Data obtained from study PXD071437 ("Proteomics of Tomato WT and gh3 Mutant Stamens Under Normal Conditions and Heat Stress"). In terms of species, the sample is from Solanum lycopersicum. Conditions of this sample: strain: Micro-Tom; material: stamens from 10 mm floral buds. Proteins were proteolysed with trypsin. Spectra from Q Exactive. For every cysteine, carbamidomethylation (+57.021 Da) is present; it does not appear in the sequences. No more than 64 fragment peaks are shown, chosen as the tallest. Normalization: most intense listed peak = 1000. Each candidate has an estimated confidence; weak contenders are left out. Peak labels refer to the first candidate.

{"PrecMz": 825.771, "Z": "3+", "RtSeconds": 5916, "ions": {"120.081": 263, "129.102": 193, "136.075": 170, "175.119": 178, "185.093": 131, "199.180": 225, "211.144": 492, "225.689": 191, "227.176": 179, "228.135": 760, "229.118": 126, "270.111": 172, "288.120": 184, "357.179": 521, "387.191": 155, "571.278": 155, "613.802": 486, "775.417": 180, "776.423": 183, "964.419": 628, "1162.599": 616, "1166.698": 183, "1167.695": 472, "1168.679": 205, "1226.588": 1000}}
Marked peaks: 175.119 [y1 +R], 1226.588 [y10], 613.802 [y10²⁺], 775.417 [y13²⁺ +PLI], 228.135 [b2 +LN], 357.179 [b3 +E], 571.278 [b5 +VD], 1162.599 [y10-CH4SO], 185.093 [PS internal], 199.180 [II-CO internal], 211.144 [PL internal], 227.176 [II internal], 229.118 [EV internal]
Best candidate: LNEVDIIEPLIPSIM[Oxidation]NNLEHR 90%
Monoisotopic mass: 2474.2839 Da
Bonds covered: 6 of 20
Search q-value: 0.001
Species: Solanum lycopersicum
Neutral mass: 2474.291 Da